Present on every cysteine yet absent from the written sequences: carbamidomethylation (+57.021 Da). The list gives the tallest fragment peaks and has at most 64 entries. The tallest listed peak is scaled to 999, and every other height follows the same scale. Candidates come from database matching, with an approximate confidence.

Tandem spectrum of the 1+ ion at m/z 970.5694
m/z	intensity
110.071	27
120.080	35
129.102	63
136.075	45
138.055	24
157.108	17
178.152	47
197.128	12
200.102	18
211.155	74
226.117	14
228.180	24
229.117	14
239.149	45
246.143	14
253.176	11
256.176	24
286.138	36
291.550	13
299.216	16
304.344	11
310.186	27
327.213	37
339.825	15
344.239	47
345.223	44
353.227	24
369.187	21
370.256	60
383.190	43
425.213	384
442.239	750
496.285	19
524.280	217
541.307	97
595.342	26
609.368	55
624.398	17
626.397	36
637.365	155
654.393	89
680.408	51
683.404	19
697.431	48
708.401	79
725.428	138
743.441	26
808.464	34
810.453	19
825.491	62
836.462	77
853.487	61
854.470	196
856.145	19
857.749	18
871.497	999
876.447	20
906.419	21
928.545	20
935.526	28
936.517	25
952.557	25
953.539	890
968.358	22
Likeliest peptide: RVADVIAQV
Estimated confidence: 99%
Formula: C42H75N13O13 | Bonds covered: 7 of 8 | Precursor neutral mass: 969.562 Da | Stretches of unproven order: R1-V2
Peak assignments: 200.102 int(AQ), 228.180 a(2), 246.143 y(2), 256.176 b(2), 286.138 int(VAD), 299.216 a(3), 327.213 b(3), 425.213 b(4)-17, 442.239 b(4), 524.280 b(5)-17, 541.307 b(5), 626.397 a(6), 637.365 b(6)-17, 654.393 b(6), 697.431 a(7), 708.401 b(7)-17, 725.428 b(7), 825.491 a(8), 836.462 b(8)-17, 853.487 b(8), 952.557 prec-18, 953.539 prec-17

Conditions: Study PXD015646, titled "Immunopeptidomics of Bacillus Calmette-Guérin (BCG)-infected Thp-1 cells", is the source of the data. Conditions of this sample: organism: Homo sapiens infected with Mycobacterium bovis BCG; strain: THP-1; material: macrophage-like cells (PMA-differentiated); treatment: infection with BCG-GFP; extract: HLA class I-bound peptides (W6/32 immunoprecipitation); fraction: pooled even HPLC fractions. No protease was used to prepare these peptides. Mass spectrometer: Orbitrap Fusion Lumos.